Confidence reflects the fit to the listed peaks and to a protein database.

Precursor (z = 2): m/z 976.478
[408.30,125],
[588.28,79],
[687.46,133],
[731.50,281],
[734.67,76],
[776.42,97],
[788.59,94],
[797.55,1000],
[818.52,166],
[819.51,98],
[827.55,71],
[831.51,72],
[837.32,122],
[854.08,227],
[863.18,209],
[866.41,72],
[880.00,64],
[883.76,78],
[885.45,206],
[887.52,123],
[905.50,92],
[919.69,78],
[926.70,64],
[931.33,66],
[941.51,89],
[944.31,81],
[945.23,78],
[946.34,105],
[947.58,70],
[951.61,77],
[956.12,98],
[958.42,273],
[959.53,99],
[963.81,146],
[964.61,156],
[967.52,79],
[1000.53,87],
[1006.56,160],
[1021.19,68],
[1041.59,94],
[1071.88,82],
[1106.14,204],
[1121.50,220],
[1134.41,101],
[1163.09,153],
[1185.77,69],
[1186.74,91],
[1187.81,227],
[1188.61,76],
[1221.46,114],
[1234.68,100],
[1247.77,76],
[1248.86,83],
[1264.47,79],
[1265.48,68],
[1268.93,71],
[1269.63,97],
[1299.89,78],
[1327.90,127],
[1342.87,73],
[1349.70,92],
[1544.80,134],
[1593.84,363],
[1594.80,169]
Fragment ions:
- y3, 408.30
- y6, 731.50
- y14-H2O(2+), 788.59
- y14(2+), 797.55
- y7, 818.52
- y7+i, 819.51
- b7, 831.51
- y15(2+), 854.08
- y8-H2O, 887.52
- y8, 905.50
- b8, 946.34
- prec-H2O(2+), 967.52
- y9, 1006.56
- y10, 1121.50
- b10, 1134.41
- b11, 1221.46
- y11, 1234.68
- y12, 1349.70
- b14, 1544.80
- y14, 1593.84
- y14+i, 1594.80
Rank 1: MNIPFDLDTSSPLINM(+15.99)K (firm, 99%)
Formula: C85H138N20O28S2
Monoisotopic mass: 1950.9431 Da
Matched intensity: 47%
Precursor neutral mass: 1950.941 Da
Order not fixed by the main ion series: M1-N2, P4-F5, P12-I14, N15-K17

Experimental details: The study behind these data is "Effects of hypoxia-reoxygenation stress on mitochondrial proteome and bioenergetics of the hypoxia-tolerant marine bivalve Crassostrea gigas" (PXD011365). Origin (species): Magallana gigas. The sample: material: gill mitochondria; extract: phosphoprotein-enriched mitochondrial proteins. The protease here was trypsin. Fragments were measured at unit resolution, so match them within 0.5 m/z.